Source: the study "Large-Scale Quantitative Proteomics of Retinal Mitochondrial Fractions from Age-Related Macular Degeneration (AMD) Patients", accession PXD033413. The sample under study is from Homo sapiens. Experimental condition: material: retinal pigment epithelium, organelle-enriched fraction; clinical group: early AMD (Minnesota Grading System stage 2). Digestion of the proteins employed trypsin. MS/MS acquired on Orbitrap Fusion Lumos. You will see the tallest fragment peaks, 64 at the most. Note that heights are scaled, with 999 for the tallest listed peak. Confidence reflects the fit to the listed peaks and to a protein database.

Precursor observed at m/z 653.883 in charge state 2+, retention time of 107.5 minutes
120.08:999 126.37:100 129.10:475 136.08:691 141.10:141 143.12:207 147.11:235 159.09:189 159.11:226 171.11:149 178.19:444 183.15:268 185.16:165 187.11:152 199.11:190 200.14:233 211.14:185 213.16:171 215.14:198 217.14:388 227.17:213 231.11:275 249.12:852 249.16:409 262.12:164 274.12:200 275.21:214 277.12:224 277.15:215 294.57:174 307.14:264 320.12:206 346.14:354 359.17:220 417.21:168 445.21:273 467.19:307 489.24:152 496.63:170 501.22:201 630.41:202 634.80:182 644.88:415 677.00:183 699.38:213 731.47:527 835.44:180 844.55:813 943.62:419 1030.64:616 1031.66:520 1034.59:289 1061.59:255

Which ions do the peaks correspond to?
{"imm F": 120.08, "y_1-H2O": 129.10, "y_1": 147.11, "a_2": 249.12, "y_2": 275.21, "b_2": 277.12, "b_3-H2O": 346.14, "b_4-H2O": 445.21, "y_5": 630.41, "parent-H2O++": 644.88, "y_6": 731.47, "y_7": 844.55, "y_8": 943.62, "y_9": 1030.64}

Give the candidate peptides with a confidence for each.
EFSVLTELLKK (prob. 99%)

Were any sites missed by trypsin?
The peptide has 1, after K10.